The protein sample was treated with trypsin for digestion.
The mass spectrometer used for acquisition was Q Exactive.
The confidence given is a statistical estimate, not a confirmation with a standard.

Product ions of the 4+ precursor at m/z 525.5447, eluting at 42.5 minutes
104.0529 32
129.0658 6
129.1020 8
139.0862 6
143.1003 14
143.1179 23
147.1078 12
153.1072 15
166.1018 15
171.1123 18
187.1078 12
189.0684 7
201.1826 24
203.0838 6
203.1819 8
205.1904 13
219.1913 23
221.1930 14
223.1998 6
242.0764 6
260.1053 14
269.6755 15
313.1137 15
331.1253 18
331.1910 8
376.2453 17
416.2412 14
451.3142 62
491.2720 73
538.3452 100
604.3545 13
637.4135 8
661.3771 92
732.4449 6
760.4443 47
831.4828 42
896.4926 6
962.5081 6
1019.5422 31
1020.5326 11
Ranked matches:
  (itraq8)-ADIGVAMGIAGSDVSK(itraq8), probability 99%
PTMs: an iTRAQ 8-plex tag on the N-terminus and an iTRAQ 8-plex tag on K16; Monoisotopic mass: 2098.1554 Da; Precursor error: -2.7 ppm; Share of listed intensity explained: 73%; Cleavages seen: 11 of 15; Order taken from the database: M7-G8, I9-A10, G11-D13
Peak labels: y1 +K(itraq8) = 451.3142, y2 +S = 538.3452, y2²⁺ = 269.6755, y3 +V = 637.4135, y6 +GSD = 896.4926, b1 +(itraq8)-A = 376.2453, b2 +D = 491.2720, b3 +I = 604.3545, b4 +G = 661.3771, b5 +V = 760.4443, b6 +A = 831.4828, b8 +MG = 1019.5422, a5 = 732.4449, AG internal = 129.0658, IG-CO internal = 143.1179, IG internal = 171.1123, VS internal = 187.1078, MG internal = 189.0684, AM internal = 203.0838, AMG internal = 260.1053, immonium M = 104.0529